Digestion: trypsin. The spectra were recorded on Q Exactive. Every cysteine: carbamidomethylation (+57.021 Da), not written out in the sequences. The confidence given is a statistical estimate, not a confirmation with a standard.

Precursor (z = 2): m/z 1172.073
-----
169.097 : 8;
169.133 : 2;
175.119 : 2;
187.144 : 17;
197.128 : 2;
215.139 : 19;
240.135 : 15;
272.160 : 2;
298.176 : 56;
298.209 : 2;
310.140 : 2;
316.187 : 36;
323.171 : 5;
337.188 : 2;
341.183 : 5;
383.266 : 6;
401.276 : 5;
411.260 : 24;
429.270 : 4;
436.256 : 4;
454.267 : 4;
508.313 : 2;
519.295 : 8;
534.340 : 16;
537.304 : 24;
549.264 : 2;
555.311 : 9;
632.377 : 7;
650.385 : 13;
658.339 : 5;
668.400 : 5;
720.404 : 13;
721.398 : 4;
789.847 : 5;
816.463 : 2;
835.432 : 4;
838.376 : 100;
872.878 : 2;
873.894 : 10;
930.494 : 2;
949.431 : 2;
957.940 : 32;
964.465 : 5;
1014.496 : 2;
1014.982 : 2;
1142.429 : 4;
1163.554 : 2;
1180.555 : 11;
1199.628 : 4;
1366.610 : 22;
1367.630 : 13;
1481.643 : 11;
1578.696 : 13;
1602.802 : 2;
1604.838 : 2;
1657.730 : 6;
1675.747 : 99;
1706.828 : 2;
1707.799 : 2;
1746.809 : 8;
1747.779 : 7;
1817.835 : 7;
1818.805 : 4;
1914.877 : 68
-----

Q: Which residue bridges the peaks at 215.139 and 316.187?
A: A difference of 101.048 is observed; it matches threonine (T), residue mass 101.048.

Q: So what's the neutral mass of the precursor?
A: Computed: 2342.131 Da. Method: (m/z − 1.00728) × 2.

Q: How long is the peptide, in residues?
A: Peptide length = 22 residues.

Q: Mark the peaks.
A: 169.097: internal-PA | 175.119: y1 | 187.144: a2 | 197.128: b2-H2O | 215.139: b2 | 240.135: internal-PAA | 298.176: b3-H2O | 310.140: internal-PPD | 316.187: b3 | 337.188: internal-PAAP | 401.276: a4 | 411.260: b4-H2O | 429.270: b4 | 508.313: b5-H2O | 534.340: y4 | 549.264: internal-PAAPPD | 650.385: b7-H2O | 668.400: b7 | 720.404: y6 | 789.847: y14^2 | 835.432: y7 | 838.376: y15^2 | 873.894: y16^2 | 949.431: y18-NH3^2 | 957.940: y18^2 | 964.465: y8 | 1163.554: precursor-NH3^2 | 1180.555: y10 | 1366.610: y12 | 1481.643: y13 | 1578.696: y14 | 1657.730: y15-H2O | 1675.747: y15 | 1817.835: y17 | 1914.877: y18

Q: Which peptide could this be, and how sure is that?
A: {"TLTIPAAPPDGESEEDADFIVR": "99%"}